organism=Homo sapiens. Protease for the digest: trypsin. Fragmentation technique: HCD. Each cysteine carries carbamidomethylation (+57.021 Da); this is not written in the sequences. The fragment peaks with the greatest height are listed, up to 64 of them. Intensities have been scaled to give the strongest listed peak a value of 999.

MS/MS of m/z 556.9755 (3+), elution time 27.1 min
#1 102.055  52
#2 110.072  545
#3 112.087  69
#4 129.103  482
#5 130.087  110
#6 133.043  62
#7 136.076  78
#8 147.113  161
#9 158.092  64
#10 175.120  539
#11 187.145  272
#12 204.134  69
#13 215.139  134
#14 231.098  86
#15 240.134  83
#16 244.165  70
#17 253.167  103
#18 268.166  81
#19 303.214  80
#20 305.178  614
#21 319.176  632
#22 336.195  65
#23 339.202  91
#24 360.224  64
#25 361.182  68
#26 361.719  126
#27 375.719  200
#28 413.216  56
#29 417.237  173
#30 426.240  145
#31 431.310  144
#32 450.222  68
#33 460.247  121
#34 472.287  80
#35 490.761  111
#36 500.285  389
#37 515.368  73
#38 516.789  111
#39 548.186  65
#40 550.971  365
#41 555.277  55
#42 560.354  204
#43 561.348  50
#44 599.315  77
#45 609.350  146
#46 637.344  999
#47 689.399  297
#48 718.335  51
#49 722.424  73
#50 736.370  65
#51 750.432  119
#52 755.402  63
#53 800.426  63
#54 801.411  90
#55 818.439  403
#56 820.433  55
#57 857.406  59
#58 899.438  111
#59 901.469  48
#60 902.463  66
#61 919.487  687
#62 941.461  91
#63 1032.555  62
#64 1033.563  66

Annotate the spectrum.
175.120 (y1), 303.214 (y2), 431.310 (y3), 560.354 (y4), 689.399 (y5), 818.439 (y6), 919.487 (y7), 460.247 (y7^2+), 516.789 (y8^2+), 500.285 (b4), 637.344 (b5), 319.176 (b5^2+), 750.432 (b6), 375.719 (b6^2+), 426.240 (b7^2+), 490.761 (b8^2+), 158.092 (y1-17), 336.195 (y5-18^2+), 800.426 (y6-18), 801.411 (y6-17), 901.469 (y7-18), 902.463 (y7-17), 253.167 (b2-17), 417.237 (b7-18^2+), 472.287 (a4), 609.350 (a5), 550.971 (precursor-18^3+), 187.145 (int(LT-28)), 215.139 (int(LT)), 231.098 (int(TE)), 102.055 (immonium E), 110.072 (immonium H), 112.087 (immonium R-17)

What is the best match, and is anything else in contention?
IRTEHLTEEEKKR
P(correct): 0.99

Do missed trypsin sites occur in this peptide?
3 found, after R2, K11 and K12.

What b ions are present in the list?
b4, b5, b6, b7 and b8.

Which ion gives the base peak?
For m/z 637.344, the assignment is b5: the first 5 residues (IRTEH), charge 1+.

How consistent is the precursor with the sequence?
Referenced to the computed m/z of 556.9724, the error is +5.5 ppm.